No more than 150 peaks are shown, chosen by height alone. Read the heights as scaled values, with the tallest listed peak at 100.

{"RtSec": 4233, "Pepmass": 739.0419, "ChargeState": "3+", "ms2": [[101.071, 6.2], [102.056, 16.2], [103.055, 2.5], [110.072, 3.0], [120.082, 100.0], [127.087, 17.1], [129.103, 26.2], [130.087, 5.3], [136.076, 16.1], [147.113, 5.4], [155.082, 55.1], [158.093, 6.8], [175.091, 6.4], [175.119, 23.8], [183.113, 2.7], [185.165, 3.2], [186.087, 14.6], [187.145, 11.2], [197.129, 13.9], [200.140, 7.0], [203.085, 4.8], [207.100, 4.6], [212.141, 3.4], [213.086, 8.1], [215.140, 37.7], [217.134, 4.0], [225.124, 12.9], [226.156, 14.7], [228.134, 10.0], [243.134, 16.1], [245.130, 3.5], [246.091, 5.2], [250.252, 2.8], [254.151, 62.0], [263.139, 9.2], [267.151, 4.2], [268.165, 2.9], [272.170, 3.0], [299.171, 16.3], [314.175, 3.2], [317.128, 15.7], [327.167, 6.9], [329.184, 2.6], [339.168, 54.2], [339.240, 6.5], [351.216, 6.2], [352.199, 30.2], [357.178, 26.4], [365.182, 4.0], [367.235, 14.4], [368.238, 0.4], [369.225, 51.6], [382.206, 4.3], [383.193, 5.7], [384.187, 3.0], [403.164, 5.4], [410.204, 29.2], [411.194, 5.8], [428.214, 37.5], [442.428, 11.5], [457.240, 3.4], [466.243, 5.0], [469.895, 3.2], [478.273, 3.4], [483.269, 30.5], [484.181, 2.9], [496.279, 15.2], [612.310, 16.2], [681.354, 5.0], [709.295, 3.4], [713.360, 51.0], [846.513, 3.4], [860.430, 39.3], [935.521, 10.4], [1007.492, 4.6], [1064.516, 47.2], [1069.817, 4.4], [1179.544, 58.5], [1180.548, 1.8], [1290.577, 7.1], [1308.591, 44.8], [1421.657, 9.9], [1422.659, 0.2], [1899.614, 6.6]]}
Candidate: ELNAIPGVIEN[Deamidated]GFFTENPPR
Match probability: 99%
Calculated monoisotopic mass: 2214.0957 Da; Mass error: +3.7 ppm; Backbone bonds with an ion: 15 of 19; Order taken from the database: E1-L2, I5-V8
Explained peaks: 102.056 -> a1+, 120.082 -> F immonium, 127.087 -> PG-CO internal, 155.082 -> PG internal, 158.093 -> y1-NH3+, 175.119 -> y1+, 186.087 -> NA internal, 200.140 -> LN-CO internal, 215.140 -> a2+, 225.124 -> b2-H2O+, 228.134 -> LN internal, 243.134 -> b2+, 254.151 -> PGV internal, 268.165 -> IPG internal, 272.170 -> y2+, 299.171 -> LNA internal, 329.184 -> a3+, 339.168 -> b3-H2O+, 351.216 -> y3-H2O+, 352.199 -> y3-NH3+, 357.178 -> b3+, 367.235 -> IPGV internal, 368.238 -> IPGV internal iso1, 369.225 -> y3+, 410.204 -> b4-H2O+, 428.214 -> b4+, 466.243 -> y4-NH3+, 483.269 -> y4+, 496.279 -> PGVIE internal, 612.310 -> y5+, 713.360 -> y6+, 860.430 -> y7+, 1007.492 -> y8+, 1064.516 -> y9+, 1179.544 -> y10+, 1180.548 -> y10+ iso1, 1290.577 -> y11-H2O+, 1308.591 -> y11+, 1421.657 -> y12+, 1422.659 -> y12+ iso1

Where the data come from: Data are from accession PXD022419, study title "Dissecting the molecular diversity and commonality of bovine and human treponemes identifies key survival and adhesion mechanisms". Protease used: trypsin. Mass spectrometer: Q Exactive.